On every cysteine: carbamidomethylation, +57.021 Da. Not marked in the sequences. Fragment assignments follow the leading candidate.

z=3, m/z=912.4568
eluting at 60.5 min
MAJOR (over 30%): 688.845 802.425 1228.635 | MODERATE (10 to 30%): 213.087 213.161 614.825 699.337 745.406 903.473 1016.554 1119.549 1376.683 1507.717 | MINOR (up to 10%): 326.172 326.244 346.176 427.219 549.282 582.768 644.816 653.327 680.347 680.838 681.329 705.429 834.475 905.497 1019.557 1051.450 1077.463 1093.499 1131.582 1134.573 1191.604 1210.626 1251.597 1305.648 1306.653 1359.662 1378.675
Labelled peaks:
1228.635,y12
802.425,y8
688.845,b13++
903.473,y9
213.087,int(PD)
1016.554,y10
1376.683,b13
745.406,y7
614.825,y12++
1507.717,b14
213.161,b2
326.172,int(PDL)
653.327,b12++
1359.662,y13
680.347,y13++
1191.604,b11
834.475,b7
549.282,y5
1019.557,b9
427.219,int(PDLT)
1131.582,y11
326.244,b3
705.429,b6
1134.573,b10
1306.653,b12 isotope
1305.648,b12
644.816,b12-NH3++
1210.626,y12-H2O
Plausible peptides:
1. LVILHEEANDGNAMPDLTGPVGMVSR (confident, 99%)
Modified residues: none; Chemical formula: C116H191N33O39S2; Calculated mass: 2734.3418 Da; Order taken from the database: L1-V2, L4-E6, A8-N9, P20-V21, G22-R26

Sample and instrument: Proteins were digested with trypsin. Fragmentation was done with HCD.